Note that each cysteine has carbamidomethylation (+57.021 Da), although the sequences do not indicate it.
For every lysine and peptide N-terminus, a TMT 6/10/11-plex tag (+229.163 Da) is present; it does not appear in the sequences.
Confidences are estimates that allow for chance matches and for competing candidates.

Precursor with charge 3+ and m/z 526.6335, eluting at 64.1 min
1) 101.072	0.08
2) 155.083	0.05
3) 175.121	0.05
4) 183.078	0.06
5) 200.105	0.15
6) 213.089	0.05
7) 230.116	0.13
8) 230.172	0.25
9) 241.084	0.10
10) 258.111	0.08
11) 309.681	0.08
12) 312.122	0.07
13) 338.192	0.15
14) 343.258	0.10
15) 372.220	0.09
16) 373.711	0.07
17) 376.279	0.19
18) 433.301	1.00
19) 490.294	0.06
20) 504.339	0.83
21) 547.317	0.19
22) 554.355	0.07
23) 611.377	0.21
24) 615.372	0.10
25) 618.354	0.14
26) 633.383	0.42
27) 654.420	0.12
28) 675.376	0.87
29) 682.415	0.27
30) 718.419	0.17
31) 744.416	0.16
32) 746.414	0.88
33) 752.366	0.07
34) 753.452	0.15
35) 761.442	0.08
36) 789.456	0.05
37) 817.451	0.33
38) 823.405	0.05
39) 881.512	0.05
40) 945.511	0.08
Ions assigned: 433.301 is y2, 746.414 is b6, 675.376 is b5, 504.339 is y3, 633.383 is y4, 817.451 is b7, 682.415 is b6-CH4SO, 230.172 is intact tag, 611.377 is b5-CH4SO, 376.279 is y1, 547.317 is b3, 718.419 is a6, 744.416 is y5-NH3, 200.105 is internal-AQ, 753.452 is b7-CH4SO, 618.354 is b4, 230.116 is internal-QE-CO, 615.372 is y4-H2O, 343.258 is b1, 372.220 is y5-H2O++, 258.111 is internal-QE, 101.072 is imm(Q), 945.511 is b8, 761.442 is y5, 554.355 is b4-CH4SO, 490.294 is b2, 881.512 is b8-CH4SO, 789.456 is a7
Best hit: LM[Oxidation]GAGAAQEAGK, firm
Molecular formula: C61[13C]8H118N16[15N]2O21S
Calculated mass: 1576.8649 Da
Matched intensity: 89%
Bonds covered: 11 of 11
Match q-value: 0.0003
Protein match: Iron-containing alcohol dehydrogenase (Dhaf_0514, B8FUT5)
Observed mass: 1576.879 Da
Specificity: one end was not made by the enzyme

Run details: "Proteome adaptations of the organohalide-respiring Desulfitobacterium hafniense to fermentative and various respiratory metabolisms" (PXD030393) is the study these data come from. The sample derives from Desulfitobacterium hafniense DCB-2. Experimental condition: strain: DCB-2; material: cells; extract: OFF-Gel peptide fraction; fraction: 04. enzyme=trypsin. Spectra were acquired by HCD fragmentation; the instrument was Orbitrap Fusion Lumos.